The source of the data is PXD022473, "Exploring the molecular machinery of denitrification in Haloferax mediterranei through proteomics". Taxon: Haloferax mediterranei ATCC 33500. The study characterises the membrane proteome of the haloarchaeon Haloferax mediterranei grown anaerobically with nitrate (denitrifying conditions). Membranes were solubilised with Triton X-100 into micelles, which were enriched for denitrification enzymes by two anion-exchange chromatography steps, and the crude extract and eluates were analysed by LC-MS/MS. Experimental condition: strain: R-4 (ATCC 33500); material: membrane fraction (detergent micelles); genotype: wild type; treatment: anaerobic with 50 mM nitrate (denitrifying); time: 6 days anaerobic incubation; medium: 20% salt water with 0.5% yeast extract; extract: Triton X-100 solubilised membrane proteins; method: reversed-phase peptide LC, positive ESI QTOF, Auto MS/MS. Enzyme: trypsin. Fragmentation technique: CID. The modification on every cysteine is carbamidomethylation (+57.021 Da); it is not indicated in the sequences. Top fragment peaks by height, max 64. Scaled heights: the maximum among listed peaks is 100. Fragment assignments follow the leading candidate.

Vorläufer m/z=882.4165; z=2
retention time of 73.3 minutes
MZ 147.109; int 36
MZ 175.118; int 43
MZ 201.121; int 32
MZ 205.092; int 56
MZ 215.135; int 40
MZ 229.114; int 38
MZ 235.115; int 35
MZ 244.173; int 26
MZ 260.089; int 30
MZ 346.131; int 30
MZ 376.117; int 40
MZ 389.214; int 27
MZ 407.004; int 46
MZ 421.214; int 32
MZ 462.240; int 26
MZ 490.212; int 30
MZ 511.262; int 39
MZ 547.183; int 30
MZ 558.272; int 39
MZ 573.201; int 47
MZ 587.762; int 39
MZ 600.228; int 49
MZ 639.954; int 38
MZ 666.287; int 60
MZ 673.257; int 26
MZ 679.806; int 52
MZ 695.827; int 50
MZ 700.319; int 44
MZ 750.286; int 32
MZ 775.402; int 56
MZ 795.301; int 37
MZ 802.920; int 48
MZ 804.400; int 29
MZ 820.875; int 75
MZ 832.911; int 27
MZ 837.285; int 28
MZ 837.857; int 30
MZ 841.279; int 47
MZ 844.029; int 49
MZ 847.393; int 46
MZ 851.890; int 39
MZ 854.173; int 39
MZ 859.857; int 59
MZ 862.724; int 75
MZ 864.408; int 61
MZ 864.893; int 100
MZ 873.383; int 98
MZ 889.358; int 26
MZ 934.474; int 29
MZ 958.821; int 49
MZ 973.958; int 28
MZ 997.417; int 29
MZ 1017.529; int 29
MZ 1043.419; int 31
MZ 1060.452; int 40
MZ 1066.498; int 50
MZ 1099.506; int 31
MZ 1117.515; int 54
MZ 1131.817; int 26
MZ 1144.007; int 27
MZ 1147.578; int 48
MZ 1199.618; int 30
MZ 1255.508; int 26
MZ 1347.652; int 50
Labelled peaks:
mz,ion
175.118,y1
462.240,y4
775.402,y7
1017.529,y9
1347.652,y12
1060.452,b10
600.228,b6-H2O
1043.419,b10-NH3
873.383,parent-H2O²⁺
Candidates:
1. ADETSNEELAELMVGR (0.90)
Modifications: none
Chemical formula: C71H118N20O30S
Intensity explained: 16%
Cleavages seen: 6 of 15
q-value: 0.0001
Taxon: Haloferax mediterranei